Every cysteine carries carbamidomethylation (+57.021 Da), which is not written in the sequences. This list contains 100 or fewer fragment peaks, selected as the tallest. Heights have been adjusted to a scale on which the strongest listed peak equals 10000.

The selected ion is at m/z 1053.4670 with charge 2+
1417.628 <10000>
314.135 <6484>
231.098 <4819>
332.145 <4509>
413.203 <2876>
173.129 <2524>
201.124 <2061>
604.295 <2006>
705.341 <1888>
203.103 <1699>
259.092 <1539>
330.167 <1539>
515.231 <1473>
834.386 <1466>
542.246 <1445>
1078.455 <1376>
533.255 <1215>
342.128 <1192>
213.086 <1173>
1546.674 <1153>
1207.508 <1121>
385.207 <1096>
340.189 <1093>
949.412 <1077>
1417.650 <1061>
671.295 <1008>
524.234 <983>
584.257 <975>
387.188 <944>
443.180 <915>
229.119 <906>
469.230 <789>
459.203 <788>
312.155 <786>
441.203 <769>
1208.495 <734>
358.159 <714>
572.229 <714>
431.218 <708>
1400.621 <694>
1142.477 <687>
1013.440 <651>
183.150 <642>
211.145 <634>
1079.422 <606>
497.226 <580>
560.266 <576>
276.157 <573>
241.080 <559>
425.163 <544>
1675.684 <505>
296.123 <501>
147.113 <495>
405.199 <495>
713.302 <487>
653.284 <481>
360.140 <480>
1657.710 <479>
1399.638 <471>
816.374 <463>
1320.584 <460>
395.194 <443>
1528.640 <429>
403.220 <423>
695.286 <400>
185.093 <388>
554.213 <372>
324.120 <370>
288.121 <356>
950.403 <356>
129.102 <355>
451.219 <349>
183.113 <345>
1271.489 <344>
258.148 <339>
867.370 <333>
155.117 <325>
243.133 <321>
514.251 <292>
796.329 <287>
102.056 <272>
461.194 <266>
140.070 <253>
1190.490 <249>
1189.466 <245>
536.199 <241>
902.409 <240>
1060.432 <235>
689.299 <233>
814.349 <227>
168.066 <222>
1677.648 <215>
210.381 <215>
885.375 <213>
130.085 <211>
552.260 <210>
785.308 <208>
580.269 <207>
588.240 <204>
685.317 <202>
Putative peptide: TETVEEPLEEDETAQEEK
How sure: 0.99
Formula: C86H136N20O41
Calculated monoisotopic mass: 2104.9172 Da
Cleavages seen: 16 of 17
Protein: Endoplasmin (Hsp90b1, Q66HD0)
Position in protein: 286-303
Taxon: Rattus norvegicus
Precursor neutral mass: 2104.919 Da
Residues whose order the peaks leave open: T1-E2
What each peak is:
m/z 102.06: imm(E)
m/z 129.10: y1-H2O
m/z 130.09: y1-NH3
m/z 147.11: y1
m/z 173.13: internal-TV-CO
m/z 183.11: internal-TV-H2O
m/z 183.15: internal-PL-CO
m/z 201.12: internal-TV
m/z 203.10: a2
m/z 211.15: internal-PL
m/z 213.09: b2-H2O
m/z 229.12: internal-VE
m/z 231.10: b2
m/z 243.13: internal-LE
m/z 258.15: y2-H2O
m/z 259.09: internal-EE
m/z 276.16: y2
m/z 312.16: internal-ETV-H2O
m/z 314.14: b3-H2O
m/z 330.17: internal-ETV
m/z 332.15: b3
m/z 340.19: internal-EPL
m/z 358.16: internal-VEE
m/z 387.19: y3-H2O
m/z 403.22: a4
m/z 405.20: y3
m/z 413.20: b4-H2O
m/z 431.22: b4
m/z 469.23: internal-EEPL
m/z 533.26: y4
m/z 542.25: b5-H2O
m/z 584.26: internal-PLEED
m/z 604.30: y5
m/z 671.30: b6-H2O
m/z 689.30: b6
m/z 705.34: y6
m/z 713.30: internal-PLEEDE
m/z 816.37: y7-H2O
m/z 834.39: y7
m/z 949.41: y8
m/z 1078.46: y9
m/z 1207.51: y10
m/z 1320.58: y11
m/z 1399.64: y12-H2O
m/z 1400.62: y12-NH3
m/z 1417.63: y12
m/z 1546.67: y13
m/z 1657.71: y14-H2O

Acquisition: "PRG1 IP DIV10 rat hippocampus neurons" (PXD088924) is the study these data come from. Taxonomy: Rattus norvegicus. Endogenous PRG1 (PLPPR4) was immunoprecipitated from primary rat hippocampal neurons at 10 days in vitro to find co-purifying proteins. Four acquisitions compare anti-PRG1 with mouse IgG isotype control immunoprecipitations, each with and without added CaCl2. Sample conditions: material: primary hippocampal neurons, immunoprecipitate; time: 10 days in vitro. The protease used was trypsin. For these measurements the instrument was Q Exactive HF-X. Fragment m/z values are singly charged equivalents where a charge could be assigned, and as recorded otherwise.